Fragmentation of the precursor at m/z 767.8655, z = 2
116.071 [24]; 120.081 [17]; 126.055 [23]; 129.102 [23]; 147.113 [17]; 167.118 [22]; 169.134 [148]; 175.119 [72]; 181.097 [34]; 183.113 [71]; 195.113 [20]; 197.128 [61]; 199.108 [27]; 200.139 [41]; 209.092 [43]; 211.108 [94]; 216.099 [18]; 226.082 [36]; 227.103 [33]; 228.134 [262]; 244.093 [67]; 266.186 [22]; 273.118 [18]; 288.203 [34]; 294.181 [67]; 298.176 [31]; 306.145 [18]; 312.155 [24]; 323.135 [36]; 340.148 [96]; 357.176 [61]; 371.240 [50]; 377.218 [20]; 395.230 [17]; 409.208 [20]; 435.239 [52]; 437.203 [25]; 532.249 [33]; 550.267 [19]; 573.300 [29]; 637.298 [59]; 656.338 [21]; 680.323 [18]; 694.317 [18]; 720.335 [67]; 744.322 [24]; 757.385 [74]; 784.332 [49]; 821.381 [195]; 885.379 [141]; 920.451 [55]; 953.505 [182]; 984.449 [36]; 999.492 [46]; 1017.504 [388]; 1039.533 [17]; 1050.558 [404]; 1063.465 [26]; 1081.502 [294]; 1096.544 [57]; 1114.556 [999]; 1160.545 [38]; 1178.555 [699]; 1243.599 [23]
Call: LNEPPVTM(+15.99)SDM(+15.99)LR
Est. probability: 99%
Alternative assignments: none
Modifications: oxidation on M8 and oxidation on M11
Chemical formula: C63H107N17O23S2
Calculated monoisotopic mass: 1533.7167 Da
Intensity explained: 70%
Cleavages seen: 11 of 12
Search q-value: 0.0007
Order taken from the database: L1-N2
Fragment ions:
mz,ion
175.119,y1
200.139,a2
211.108,b2-NH3
228.134,b2
288.203,y2
294.181,int PPV
298.176,int PVT
340.148,b3-NH3
357.176,b3
371.240,y3-CH4SO
395.230,int PPVT
435.239,y3
437.203,b4-NH3
532.249,y4-H2O
550.267,y4
573.300,y5-CH4SO
637.298,y5
720.335,y6-CH4SO
784.332,y6
821.381,y7-CH4SO
885.379,y7
920.451,y8-CH4SO
984.449,y8
1017.504,y9-CH4SO
1081.502,y9
1114.556,y10-CH4SO
1160.545,y10-H2O
1178.555,y10
1243.599,y11-CH4SO

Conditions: Species listed for the study: Spodoptera frugiperda and Trichoplusia ni. Sample details: strain: Sf21; material: cells; extract: tryptic peptides, high pH reversed-phase prefractionated; method: MaxQuant Andromeda peak list, HCD FTMS. The peptides result from digestion with trypsin. Processing: isotope clusters collapsed and converted to charge 1; other peaks left as measured.